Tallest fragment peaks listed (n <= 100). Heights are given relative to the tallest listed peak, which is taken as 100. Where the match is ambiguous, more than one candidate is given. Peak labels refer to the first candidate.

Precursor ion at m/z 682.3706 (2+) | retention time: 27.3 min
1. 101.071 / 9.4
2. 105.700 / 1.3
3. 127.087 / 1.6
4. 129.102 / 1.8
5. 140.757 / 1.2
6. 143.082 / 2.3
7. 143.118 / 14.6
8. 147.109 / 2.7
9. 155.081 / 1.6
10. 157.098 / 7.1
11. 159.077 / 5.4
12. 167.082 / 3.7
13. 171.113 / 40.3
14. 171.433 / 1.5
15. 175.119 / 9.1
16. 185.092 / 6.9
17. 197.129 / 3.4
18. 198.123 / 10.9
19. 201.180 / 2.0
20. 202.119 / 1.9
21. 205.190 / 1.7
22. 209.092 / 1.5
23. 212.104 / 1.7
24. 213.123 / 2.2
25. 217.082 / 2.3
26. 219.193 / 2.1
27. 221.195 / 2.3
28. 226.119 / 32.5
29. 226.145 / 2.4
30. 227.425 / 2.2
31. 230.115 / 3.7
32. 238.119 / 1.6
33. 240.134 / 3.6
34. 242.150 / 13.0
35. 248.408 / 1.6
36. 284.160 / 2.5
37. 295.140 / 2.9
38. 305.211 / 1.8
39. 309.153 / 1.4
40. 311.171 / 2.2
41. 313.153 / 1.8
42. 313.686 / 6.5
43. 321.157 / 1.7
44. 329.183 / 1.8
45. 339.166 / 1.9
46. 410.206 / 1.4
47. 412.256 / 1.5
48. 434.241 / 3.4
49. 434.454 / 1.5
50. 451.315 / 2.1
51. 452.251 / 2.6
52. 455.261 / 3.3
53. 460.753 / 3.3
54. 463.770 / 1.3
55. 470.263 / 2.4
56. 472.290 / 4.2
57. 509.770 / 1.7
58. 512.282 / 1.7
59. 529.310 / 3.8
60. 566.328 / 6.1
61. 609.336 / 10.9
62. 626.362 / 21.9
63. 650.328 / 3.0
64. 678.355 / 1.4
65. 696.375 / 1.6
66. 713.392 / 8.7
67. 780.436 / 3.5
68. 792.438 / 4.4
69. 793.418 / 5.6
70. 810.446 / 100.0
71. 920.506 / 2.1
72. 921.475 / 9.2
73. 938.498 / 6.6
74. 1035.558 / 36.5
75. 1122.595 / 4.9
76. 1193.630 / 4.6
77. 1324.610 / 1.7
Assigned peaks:
- imm Q, 101.071
- internal PG-28, 127.087
- internal AA, 143.082
- a2, 143.118
- internal PG, 155.081
- internal SP-28, 157.098
- internal AS, 159.077
- internal SP-18, 167.082
- b2, 171.113
- y1, 175.119
- internal SP, 185.092
- internal PQ-28, 198.123
- internal AAS-18, 212.104
- internal PQ, 226.119
- internal AAS, 230.115
- b3, 242.150
- internal SPQ-18, 295.140
- b4-18, 311.171
- internal SPQ, 313.153
- b4, 329.183
- internal PSPG, 339.166
- internal SPQP, 410.206
- internal PGPSL, 452.251
- y4-17, 455.261
- y9-18(2+), 460.753
- y4, 472.290
- y10-17(2+), 509.770
- y5-17, 512.282
- y5, 529.310
- y6-17, 609.336
- y6, 626.362
- y7-17, 696.375
- y7, 713.392
- y8-18, 792.438
- y8-17, 793.418
- y8, 810.446
- y9-17, 921.475
- y9, 938.498
- y10, 1035.558
- y11, 1122.595
- y12, 1193.630
Call: VAASPQPSPGPSLR (prob. 99%)
PTMs: none; Molecular formula: C59H98N18O19; Mass error: +0.8 ppm; Share of listed intensity explained: 83%; Bond coverage: 10 of 13; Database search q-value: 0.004; Observed mass: 1362.727 Da; Order taken from the database: V1-A2, P11-L13

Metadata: Sample: Capra hircus. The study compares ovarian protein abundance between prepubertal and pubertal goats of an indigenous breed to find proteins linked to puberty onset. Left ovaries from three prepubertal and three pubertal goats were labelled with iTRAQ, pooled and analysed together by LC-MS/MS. Proteins were proteolysed with trypsin. Instrument | Q Exactive HF.